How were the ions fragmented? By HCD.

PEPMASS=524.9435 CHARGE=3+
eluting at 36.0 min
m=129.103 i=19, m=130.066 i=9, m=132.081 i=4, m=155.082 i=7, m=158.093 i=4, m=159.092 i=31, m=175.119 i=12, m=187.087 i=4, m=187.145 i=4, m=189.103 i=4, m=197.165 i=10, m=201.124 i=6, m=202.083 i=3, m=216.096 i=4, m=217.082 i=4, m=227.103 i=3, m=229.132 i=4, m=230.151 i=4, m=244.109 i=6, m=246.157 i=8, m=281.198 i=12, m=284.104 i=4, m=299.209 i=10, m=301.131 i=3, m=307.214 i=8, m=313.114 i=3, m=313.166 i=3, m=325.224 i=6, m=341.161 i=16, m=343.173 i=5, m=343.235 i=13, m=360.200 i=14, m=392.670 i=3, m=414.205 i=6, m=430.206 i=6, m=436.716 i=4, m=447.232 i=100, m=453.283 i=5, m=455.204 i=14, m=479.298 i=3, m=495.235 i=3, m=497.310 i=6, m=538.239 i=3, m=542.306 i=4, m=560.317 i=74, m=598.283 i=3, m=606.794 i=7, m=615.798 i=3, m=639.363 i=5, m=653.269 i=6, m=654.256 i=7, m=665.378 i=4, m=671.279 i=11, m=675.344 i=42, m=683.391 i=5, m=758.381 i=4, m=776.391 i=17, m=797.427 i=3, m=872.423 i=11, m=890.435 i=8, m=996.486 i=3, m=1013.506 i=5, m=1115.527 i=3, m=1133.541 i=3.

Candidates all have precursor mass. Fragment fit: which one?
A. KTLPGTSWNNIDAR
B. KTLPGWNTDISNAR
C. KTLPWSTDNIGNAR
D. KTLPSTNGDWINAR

B
Tally of matched b and y ions: 7 for A, 16 for B, 7 for C and 7 for D.

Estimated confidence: 99%
Peak labels: 175.119 -> y1+ +R; 246.157 -> y2+ +A; 360.200 -> y3+ +N; 447.232 -> y4+ +S; 560.317 -> y5+ +I; 675.344 -> y6+ +D; 776.391 -> y7+ +T; 890.435 -> y8+ +N; 1133.541 -> y10+ +GW; 615.798 -> y11++ +P; 230.151 -> b2+ +KT; 343.235 -> b3+ +L; 497.310 -> b5+ +PG; 683.391 -> b6+ +W; 797.427 -> b7+ +N; 1013.506 -> b9+ +TD; 158.093 -> y1-NH3+; 229.132 -> y2-NH3+; 343.173 -> y3-NH3+; 430.206 -> y4-NH3+; 542.306 -> y5-H2O+; 758.381 -> y7-H2O+; 872.423 -> y8-H2O+; 436.716 -> y8-H2O++; 1115.527 -> y10-H2O+; 606.794 -> y11-H2O++; 325.224 -> b3-H2O+; 479.298 -> b5-H2O+; 665.378 -> b6-H2O+; 996.486 -> b9-NH3+; 155.082 -> internal-PG; 201.124 -> internal-IS; 202.083 -> internal-SN; 216.096 -> internal-NT; 217.082 -> internal-TD; 244.109 -> internal-GW; 301.131 -> internal-WN; 341.161 -> internal-PGW; 455.204 -> internal-PGWN; 671.279 -> internal-PGWNTD; 159.092 -> immonium W